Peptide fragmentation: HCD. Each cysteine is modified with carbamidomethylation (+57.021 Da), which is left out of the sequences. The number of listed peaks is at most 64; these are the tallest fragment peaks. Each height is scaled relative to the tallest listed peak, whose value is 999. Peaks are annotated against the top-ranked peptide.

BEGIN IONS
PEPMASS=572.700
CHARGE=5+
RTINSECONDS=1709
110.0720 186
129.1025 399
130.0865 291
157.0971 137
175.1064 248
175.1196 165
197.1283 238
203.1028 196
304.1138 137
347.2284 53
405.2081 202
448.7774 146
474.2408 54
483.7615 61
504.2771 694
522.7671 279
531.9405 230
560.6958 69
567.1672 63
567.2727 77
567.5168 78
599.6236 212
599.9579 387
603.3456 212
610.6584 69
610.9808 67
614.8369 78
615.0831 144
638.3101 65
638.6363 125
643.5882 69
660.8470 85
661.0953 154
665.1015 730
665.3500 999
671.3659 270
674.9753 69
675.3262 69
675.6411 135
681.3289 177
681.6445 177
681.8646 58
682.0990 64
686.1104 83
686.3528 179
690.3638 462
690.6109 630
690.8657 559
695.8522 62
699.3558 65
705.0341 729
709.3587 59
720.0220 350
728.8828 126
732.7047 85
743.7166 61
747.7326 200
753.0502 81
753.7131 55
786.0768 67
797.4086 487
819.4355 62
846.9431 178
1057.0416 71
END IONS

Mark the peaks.
175.1196	y1+ +R
405.2081	y3+ +TE
504.2771	y4+ +V
603.3456	y5+ +V
671.3659	y12++
728.8828	y13++ +D
797.4086	y14++ +H
531.9405	y14+++
846.9431	y15++ +V
1057.0416	y19++
705.0341	y19+++
747.7326	y20+++ +K
203.1028	b2+ +TT
720.0220	b20+++
753.0502	b21+++ +V
786.0768	b22+++ +V
175.1064	a2+
304.1138	int(TSD)
110.0720	H immonium

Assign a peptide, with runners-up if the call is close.
TTSDTLKPSVHVHDNRPASNVVVTER (confidence 99%)